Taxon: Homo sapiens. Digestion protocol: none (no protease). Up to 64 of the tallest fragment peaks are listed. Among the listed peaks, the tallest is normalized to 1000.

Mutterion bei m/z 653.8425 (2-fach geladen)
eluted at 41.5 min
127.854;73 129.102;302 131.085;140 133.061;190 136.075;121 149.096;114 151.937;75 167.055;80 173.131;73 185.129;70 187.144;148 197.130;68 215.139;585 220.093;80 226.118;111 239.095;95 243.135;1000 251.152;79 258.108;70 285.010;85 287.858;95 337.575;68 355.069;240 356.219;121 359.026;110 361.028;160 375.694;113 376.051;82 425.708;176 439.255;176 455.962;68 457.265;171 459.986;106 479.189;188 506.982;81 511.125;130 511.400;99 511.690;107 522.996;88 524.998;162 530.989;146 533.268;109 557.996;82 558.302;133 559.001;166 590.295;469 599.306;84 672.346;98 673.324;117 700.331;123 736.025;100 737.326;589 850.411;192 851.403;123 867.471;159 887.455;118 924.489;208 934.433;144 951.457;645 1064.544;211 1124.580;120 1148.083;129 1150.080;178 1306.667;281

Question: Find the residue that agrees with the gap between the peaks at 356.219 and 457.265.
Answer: That is a gap of 101.046, so it matches threonine (T) (residue mass 101.048).

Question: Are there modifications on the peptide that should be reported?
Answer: Yes, the peptide is modified: oxidation on M6.

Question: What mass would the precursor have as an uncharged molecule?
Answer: 1305.670 Da, i.e. (m/z − 1.00728) × 2.

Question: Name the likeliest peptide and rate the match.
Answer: LEITLM(+15.99)GKQGSN, 0.99

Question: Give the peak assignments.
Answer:
- y1, 133.061
- a2, 215.139
- y2, 220.093
- b2, 243.135
- b3, 356.219
- y8(2+), 425.708
- b4-H2O, 439.255
- b4, 457.265
- y5, 533.268
- y6, 590.295
- y7-CH4SO, 673.324
- y7, 737.326
- y8, 850.411
- y9-CH4SO, 887.455
- y9-NH3, 934.433
- y9, 951.457
- y10, 1064.544
- prec, 1306.667

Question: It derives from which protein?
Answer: Cullin-5 (CUL5, Q93034), residues 114 to 125.

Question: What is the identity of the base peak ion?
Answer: m/z: 243.135 | Ion: b2 | Description: the first 2 residues (LE), charge 1+

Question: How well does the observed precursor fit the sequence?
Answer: Taking 653.8372 as the calculated m/z, the error equals +8.1 ppm.

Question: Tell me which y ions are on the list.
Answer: y1, y2, y5, y6, y7, y8, y9 and y10.